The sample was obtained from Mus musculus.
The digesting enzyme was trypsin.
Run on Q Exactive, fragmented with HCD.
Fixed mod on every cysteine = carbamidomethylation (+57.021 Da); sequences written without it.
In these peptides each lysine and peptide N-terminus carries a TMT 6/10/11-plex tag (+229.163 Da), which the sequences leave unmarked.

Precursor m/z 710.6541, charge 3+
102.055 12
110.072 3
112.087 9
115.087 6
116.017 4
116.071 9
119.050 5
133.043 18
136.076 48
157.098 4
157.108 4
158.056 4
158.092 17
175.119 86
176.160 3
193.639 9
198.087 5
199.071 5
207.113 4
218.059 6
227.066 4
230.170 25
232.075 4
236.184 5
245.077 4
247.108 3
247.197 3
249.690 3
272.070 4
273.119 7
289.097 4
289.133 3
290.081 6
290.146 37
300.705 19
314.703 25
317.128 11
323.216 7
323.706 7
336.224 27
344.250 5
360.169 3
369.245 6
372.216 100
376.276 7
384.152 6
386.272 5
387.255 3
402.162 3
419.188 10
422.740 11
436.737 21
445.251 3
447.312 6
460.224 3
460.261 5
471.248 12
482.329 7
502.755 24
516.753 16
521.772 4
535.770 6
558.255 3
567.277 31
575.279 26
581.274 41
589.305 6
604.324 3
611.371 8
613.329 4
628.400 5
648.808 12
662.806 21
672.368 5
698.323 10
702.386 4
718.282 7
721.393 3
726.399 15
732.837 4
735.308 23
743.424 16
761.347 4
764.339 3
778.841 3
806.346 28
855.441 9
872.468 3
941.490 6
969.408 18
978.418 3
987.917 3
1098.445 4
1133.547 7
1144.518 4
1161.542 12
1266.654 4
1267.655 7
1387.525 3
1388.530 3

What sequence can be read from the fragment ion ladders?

The precursor, m/z 710.6541 with charge state 3+, has neutral mass 2128.940 Da.

y series from the C-terminal end, starting value H2O + H+ (19.018):
y1 175.119: +156.101 = R
y2 290.146: +115.027 = D
y3 419.188: +129.042 = E
y(n) 575.279: +156.091 = a gap that fits R, or G + V (order open)
y(n) 735.308: +160.029 = C(+57.02)
y(n) 806.346: +71.038 = A
y(n) 969.408: +163.062 = Y
y(n) 1098.445: +129.037 = E
y(n) 1387.525: +289.080 = a gap that fits C(+57.02) + E (order open)
Final y -> MH+: 742.42 = a gap, not read here

Reading the b ions from the N-terminus, with a proton (1.007) as the start:
b1 386.272: +385.265 = R with the terminal +229.16
b3 628.400: +242.128 = a gap that fits E + L/I (order open)
b4 743.424: +115.024 = D
b5 872.468: +129.044 = E
b7 1161.542: +289.074 = a gap that fits C(+57.02) + E (order open)

Joining the ladders at b 872.468 and y 1098.445: 160.04 = C(+57.02)

Result: R[242.128]DECEYAC[156.091]EDR, incomplete where a mass is shown.

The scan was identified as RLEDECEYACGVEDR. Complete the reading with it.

242.128 Da is LE, whose residues add up to 242.127.
156.091 Da is GV, whose residues add up to 156.090.
Calculated mass 2128.936 Da; observed 2128.940 Da.

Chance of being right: 0.99
Explained peaks: Imm-E = 102.055, Imm-R-NH3 = 112.087, Imm-C(cam) = 133.043, Imm-Y = 136.076, internal GV = 157.098, y1-H2O = 157.108, y1-NH3 = 158.092, y1 = 175.119, b1^2 = 193.639, internal CG = 218.059, internal ED-H2O = 227.066, tag ion = 230.170, internal AC = 232.075, internal ED = 245.077, internal EC-H2O = 272.070, y2-NH3 = 273.119, internal ACG = 289.097, internal EC = 290.081, y2 = 290.146, b3^2 = 314.703, internal CGV = 317.128, b4^2 = 372.216, b1 = 386.272, y3-NH3 = 402.162, y3 = 419.188, b5^2 = 436.737, b2-NH3 = 482.329, b6^2 = 516.753, y5-NH3 = 558.255, y5 = 575.279, b7^2 = 581.274, b3-NH3 = 611.371, b3 = 628.400, b8^2 = 662.806, b9^2 = 698.323, y6-NH3 = 718.282, b4-NH3 = 726.399, y6 = 735.308, b4 = 743.424, y7 = 806.346, b5-NH3 = 855.441, b5 = 872.468, y8 = 969.408, b14^2 = 978.418, y9 = 1098.445, a7 = 1133.547, b7-NH3 = 1144.518, b7 = 1161.542, y11 = 1387.525, y11 isotope = 1388.530